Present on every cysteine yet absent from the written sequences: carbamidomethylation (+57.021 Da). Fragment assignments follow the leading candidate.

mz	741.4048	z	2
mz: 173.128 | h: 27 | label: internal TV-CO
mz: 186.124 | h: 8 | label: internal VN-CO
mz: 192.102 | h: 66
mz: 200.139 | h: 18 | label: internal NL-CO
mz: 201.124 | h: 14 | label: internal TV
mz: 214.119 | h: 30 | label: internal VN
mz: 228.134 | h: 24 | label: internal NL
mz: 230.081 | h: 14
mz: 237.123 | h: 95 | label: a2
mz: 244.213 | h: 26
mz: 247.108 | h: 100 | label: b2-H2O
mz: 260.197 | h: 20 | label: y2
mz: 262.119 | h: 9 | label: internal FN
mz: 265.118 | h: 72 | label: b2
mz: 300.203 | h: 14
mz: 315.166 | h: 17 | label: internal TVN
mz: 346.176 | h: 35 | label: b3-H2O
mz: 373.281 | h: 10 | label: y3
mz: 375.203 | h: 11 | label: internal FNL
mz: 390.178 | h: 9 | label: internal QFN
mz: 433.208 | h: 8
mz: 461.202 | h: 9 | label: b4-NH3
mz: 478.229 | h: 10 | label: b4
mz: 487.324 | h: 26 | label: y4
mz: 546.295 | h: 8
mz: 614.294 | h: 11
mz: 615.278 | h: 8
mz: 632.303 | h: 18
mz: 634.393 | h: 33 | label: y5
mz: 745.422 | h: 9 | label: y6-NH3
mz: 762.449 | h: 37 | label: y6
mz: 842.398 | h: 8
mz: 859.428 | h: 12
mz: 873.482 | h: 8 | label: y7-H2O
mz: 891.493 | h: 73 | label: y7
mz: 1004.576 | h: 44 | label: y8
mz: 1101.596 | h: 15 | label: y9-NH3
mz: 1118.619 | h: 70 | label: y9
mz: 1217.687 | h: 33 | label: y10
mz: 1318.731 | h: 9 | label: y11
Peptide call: YTVNLEQFNLIK
Conf.: 0.99
Molecular formula: C69H108N16O20
Theoretical neutral mass: 1480.7926 Da
Bond coverage: 10 of 11
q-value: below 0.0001
Protein: 60S ribosomal protein L27, putative (EHI_183480, C4M727)
Location: 85-96
Neutral mass: 1480.795 Da
Order not fixed by the main ion series: I11-K12

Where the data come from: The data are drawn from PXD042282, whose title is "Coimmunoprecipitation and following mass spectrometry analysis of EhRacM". Sample organism: Entamoeba histolytica HM-1:IMSS. Sample details: strain: HM-1:IMSS; material: trophozoites; genotype: empty vector (pEhEx-HA mock); treatment: DSP crosslinking; medium: BIS medium; extract: anti-HA co-immunoprecipitation eluate. The protease used was trypsin. For these measurements the instrument was Orbitrap Fusion Lumos.